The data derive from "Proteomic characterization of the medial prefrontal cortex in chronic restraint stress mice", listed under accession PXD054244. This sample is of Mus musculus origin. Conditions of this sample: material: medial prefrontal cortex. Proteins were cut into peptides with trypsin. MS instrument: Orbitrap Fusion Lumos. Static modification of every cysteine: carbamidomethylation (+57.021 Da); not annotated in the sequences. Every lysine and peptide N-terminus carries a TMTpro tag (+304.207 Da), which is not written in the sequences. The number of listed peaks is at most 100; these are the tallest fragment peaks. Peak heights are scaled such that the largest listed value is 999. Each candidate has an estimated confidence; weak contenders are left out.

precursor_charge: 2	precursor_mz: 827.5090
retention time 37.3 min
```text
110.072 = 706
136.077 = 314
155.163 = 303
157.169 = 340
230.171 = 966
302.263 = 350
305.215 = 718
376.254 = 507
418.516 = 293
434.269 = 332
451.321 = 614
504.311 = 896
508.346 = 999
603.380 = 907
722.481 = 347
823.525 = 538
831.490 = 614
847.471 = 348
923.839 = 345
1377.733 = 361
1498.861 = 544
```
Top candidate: AQVIDTTIGK - 0.99
Formula: C61[13C]14H130N14[15N]4O22
Mass error: +4.6 ppm
Explained intensity: 54%
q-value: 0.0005
Taxon: Mus musculus
Neutral mass: 1653.003 Da
Assigned peaks: y1 451.321, y2 508.346, y4 722.481, y5 823.525, b1 376.254, b2 504.311, b3 603.380, b5 831.490, tag ion 305.215